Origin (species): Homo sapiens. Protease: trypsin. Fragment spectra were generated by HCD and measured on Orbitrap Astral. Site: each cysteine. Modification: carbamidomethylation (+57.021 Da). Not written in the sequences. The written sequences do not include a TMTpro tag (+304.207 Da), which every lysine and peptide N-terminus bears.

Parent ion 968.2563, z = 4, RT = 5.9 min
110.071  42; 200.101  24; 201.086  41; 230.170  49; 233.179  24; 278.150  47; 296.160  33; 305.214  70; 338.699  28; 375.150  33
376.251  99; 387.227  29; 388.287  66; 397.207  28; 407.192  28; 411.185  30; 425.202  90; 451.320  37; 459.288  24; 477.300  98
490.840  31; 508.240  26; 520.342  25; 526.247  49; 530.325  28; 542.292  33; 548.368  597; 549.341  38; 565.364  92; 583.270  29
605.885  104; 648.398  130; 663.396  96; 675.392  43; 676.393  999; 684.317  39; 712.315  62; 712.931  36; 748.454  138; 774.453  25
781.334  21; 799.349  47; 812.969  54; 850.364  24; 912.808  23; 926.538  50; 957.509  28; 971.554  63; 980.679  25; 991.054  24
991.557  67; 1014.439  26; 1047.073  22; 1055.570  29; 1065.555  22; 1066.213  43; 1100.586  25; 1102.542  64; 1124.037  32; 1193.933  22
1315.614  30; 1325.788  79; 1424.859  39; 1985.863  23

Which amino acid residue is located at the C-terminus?
That is lysine (K).

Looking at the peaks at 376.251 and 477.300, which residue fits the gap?
The gap equals 101.049 and corresponds to threonine (T), which has a residue mass of 101.048.

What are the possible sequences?
1) ATAQPPTETGESSQAEENIEAVDETKPK | confident, 99%

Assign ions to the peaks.
200.101: int(AQ), 201.086: int(AE), 278.150: int(PPT-H2O), 296.160: int(PPT), 305.214: tag ion, 375.150: int(TGES), 376.251: b1+, 425.202: int(PPTE), 451.320: y1+, 459.288: b2-H2O+, 477.300: b2+, 490.840: y3++, 520.342: a3+, 526.247: int(PPTET), 530.325: b3-H2O+, 548.368: y2+, 583.270: int(PPTETG), 605.885: y5++, 648.398: a4+, 663.396: y6++, 676.393: b4+, 712.931: y7++, 748.454: y8++, 812.969: y9++, 926.538: y11++, 971.554: b7+, 980.679: y3+, 991.054: y12++, 1047.073: y13-NH3++, 1055.570: y13++, 1065.555: y24+++, 1100.586: b8+, 1325.788: y6+, 1424.859: y7+